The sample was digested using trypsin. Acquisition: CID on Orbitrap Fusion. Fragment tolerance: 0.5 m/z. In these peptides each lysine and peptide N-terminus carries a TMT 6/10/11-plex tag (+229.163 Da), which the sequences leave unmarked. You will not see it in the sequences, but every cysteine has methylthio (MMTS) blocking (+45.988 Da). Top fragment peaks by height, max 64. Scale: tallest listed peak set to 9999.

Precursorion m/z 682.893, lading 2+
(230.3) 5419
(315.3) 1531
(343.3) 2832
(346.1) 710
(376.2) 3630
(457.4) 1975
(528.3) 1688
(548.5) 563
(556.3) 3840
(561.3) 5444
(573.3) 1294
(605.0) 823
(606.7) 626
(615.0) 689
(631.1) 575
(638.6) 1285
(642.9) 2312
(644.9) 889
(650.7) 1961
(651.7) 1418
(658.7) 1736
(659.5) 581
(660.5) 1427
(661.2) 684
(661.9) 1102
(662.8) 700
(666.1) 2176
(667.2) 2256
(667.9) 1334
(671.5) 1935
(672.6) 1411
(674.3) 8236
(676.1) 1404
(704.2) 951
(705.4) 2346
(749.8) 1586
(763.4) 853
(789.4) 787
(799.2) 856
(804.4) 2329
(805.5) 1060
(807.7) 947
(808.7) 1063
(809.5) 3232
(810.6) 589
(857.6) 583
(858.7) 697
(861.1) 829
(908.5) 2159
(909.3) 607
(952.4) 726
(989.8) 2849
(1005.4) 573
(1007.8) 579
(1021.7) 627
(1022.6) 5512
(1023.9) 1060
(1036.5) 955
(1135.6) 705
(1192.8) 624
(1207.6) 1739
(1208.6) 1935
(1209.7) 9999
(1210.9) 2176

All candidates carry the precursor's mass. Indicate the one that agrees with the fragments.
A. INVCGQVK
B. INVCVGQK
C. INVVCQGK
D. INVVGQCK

Answer B: INVCVGQK. Ion types: b and y; matched: 10 for A, 13 for B, 10 for C and 8 for D.

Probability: 99%
Labelled peaks:
315.3: a1
343.3: b1
376.2: y1
457.4: b2
528.3: a3
556.3: b3
561.3: y3
660.5: y4
674.3: parent-H2O²⁺
705.4: b4
804.4: b5
805.5: b5 iso1
809.5: y5
810.6: y5 iso1
908.5: y6
1005.4: y7-NH3
1022.6: y7